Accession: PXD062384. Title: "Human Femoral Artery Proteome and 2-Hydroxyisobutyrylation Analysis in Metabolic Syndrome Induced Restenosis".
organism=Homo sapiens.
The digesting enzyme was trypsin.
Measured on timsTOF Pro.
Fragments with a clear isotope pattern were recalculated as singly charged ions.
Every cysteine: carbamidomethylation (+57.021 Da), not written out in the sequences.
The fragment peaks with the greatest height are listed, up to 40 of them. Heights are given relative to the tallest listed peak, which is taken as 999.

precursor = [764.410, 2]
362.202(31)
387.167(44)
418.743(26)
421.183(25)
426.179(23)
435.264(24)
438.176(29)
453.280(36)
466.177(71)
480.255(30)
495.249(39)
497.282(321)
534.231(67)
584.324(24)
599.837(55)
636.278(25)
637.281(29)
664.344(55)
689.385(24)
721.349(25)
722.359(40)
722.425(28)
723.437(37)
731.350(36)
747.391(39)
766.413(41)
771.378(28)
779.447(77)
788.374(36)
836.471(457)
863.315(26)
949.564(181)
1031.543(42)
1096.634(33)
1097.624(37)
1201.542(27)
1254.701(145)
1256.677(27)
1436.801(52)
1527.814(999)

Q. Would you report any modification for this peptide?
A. No modifications to list.

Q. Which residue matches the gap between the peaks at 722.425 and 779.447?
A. The distance between the peaks is 57.022, which fits the residue mass of glycine (G), 57.021.

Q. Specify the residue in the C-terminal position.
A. The residue is arginine (R).

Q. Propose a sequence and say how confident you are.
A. LCGTFLGGPKPPQR (prob. 0.99)

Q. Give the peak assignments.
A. {"418.74": "y8++", "466.18": "internal CGTF", "480.26": "y4-NH3", "497.28": "y4", "722.43": "y6", "731.35": "b7-H2O", "779.45": "y7", "788.37": "b8-H2O", "836.47": "y8", "949.56": "y9", "1031.54": "b10", "1096.63": "y10", "1254.70": "y12", "1527.81": "prec"}

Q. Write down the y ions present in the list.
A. y4, y6, y7, y8, y9, y10 and y12.

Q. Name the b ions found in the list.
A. b10.

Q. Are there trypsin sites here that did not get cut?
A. No site was missed.

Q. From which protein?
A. Cathepsin B (CTSB, P07858), residues 58 to 71.